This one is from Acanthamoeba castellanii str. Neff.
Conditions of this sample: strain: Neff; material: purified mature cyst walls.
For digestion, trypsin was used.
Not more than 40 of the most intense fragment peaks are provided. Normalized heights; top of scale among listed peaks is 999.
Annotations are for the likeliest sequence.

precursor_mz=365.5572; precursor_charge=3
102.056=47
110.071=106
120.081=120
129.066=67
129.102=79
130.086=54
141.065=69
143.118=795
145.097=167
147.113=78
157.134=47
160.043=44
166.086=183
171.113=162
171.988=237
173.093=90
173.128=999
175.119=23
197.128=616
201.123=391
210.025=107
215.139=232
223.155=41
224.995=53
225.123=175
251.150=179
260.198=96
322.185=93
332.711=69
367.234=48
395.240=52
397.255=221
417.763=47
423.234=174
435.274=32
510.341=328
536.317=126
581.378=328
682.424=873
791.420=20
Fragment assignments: 147.113 is y1 +K, 260.198 is y2 +I, 397.255 is y3 +H, 510.341 is y4 +I, 581.378 is y5 +A, 682.424 is y6 +T, 129.102 is y1-H2O, 130.086 is y1-NH3, 332.711 is y6-H2O^2, 417.763 is y8-H2O^2, 225.123 is b2-H2O, 102.056 is a1, 215.139 is a2, 322.185 is internal-AIH, 423.234 is internal-TAIH, 435.274 is internal-AIHI, 110.071 is imm H
Likeliest peptide: ELGITAIHIK 99%
Chemical formula: C50H87N13O14; Matched intensity: 40%; Backbone bonds with an ion: 6 of 9; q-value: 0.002; Protein: Small ribosomal subunit protein uS11 (ACA1_291360, L8HKY5); Stretches of unproven order: E1-I4